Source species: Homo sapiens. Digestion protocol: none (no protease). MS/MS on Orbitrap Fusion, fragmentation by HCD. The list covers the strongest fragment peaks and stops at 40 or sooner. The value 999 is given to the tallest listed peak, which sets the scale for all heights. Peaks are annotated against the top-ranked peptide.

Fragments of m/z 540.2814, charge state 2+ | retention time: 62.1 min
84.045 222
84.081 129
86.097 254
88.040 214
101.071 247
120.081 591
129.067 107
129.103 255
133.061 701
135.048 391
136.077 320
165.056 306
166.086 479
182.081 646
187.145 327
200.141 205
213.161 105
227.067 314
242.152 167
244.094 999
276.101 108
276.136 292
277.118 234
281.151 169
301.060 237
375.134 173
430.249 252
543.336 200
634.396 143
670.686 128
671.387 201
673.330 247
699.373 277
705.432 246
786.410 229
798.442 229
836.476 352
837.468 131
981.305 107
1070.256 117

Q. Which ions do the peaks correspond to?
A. {"y1": 166.086, "y5": 634.396, "y6": 705.432, "y7": 836.476, "b2": 244.094, "b3": 375.134, "b6": 673.330, "b7": 786.410, "y2-H2O": 276.136, "y2-NH3": 277.118, "b2-NH3": 227.067, "a1": 88.040, "int AK": 200.141, "int VL": 213.161, "int LQ": 242.152, "int MAKV": 430.249, "imm(Q-NH3)": 84.045, "imm(K-NH3)": 84.081, "imm(L/I)": 86.097, "imm(Q)": 101.071, "imm(F)": 120.081}

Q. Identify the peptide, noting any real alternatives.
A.
1. DQMAKVLQF: almost certain